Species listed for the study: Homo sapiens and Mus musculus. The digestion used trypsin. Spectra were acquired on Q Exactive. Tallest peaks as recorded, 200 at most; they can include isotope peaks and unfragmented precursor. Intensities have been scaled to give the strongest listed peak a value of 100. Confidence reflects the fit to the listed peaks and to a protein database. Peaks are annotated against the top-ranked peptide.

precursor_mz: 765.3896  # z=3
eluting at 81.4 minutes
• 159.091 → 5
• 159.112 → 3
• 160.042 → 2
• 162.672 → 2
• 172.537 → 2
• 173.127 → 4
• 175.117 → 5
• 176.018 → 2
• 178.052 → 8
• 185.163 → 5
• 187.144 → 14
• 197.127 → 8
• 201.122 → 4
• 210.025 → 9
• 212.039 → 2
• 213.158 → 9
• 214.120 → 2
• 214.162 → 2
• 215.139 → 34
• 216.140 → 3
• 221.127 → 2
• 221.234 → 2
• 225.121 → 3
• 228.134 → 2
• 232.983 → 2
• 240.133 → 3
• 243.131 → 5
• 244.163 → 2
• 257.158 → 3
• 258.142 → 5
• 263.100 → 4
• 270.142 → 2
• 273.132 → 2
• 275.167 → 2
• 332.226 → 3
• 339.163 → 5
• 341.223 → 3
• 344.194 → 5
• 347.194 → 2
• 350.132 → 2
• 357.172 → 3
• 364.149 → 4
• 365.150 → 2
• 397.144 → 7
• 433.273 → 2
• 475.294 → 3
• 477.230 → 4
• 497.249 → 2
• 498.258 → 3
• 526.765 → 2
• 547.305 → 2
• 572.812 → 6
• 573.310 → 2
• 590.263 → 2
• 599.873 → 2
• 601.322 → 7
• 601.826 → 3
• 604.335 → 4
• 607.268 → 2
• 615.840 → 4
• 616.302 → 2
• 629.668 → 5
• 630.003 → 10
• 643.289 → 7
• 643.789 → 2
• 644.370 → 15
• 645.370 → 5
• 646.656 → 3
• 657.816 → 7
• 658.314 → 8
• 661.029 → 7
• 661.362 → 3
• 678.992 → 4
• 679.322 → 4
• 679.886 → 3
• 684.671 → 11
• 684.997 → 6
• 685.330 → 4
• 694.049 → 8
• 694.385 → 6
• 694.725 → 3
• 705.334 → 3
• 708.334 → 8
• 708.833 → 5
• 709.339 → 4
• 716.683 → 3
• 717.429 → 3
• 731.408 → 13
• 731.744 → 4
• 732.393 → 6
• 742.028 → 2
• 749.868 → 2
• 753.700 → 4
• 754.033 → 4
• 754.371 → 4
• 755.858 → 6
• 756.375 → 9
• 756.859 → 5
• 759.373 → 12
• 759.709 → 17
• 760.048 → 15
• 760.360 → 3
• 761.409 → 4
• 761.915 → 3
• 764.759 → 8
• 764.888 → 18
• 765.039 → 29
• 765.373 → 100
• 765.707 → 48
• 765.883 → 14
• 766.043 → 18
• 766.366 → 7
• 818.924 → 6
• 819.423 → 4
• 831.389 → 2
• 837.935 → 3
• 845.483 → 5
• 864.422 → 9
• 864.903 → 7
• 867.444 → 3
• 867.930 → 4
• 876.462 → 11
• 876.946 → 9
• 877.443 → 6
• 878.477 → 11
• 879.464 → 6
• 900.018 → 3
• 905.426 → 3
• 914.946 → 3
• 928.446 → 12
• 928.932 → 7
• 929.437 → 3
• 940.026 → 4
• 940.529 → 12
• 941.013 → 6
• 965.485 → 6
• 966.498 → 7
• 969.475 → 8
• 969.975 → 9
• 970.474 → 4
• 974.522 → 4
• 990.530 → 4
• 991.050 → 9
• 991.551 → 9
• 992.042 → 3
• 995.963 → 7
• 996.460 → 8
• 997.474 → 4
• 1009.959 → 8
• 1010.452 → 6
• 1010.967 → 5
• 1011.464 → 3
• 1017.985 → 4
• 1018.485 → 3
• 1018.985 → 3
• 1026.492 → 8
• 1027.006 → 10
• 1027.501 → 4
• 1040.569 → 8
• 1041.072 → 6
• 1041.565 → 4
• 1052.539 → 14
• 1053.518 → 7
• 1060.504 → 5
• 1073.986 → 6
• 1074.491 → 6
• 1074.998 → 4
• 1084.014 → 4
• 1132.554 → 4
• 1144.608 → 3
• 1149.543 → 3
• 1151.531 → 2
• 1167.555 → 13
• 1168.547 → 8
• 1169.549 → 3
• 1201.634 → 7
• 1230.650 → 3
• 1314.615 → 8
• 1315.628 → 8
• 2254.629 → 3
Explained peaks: 475.294 (y4+), 604.335 (y5+), 717.429 (y6+), 845.483 (y7+), 974.522 (y8+), 1230.650 (y10+), 615.840 (y10++), 679.886 (y11++), 761.409 (y12++), 818.924 (y13++), 876.462 (y14++), 969.475 (y15++), 646.656 (y15+++), 1026.492 (y16++), 684.671 (y16+++), 243.131 (b2+), 357.172 (b3+), 867.444 (y14-H2O++), 867.930 (y14-NH3++), 1017.985 (y16-NH3++), 225.121 (b2-H2O+), 339.163 (b3-H2O+), 215.139 (a2+), 759.373 (precursor-H2O+++), 765.373 (precursor+++), 159.091 (Imm-W), 216.140 (a2+ isotope), 759.709 (precursor-H2O+++ isotope), 760.048 (precursor-H2O+++ 2nd isotope), 761.915 (y12++ isotope), 765.707 (precursor+++ isotope), 766.043 (precursor+++ 2nd isotope), 819.423 (y13++ isotope), 969.975 (y15++ isotope), 970.474 (y15++ 2nd isotope), 1018.485 (y16-NH3++ isotope), 1018.985 (y16-NH3++ 2nd isotope)
Peptide: ELNWDDYKKQEQLETARK 90%
Bond coverage: 12 of 17
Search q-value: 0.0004
Species: Homo sapiens
Neutral mass: 2293.147 Da
Stretches of unproven order: E1-L2, K9-Q10, T15-K18
Probably co-isolated: LTFDSSFSPNTGKK (2+), giving 332.226 (y3+), 433.273 (y4+), 477.230 (b4+), 644.370 (y6+), 1167.555 (y11+), 1314.615 (y12+)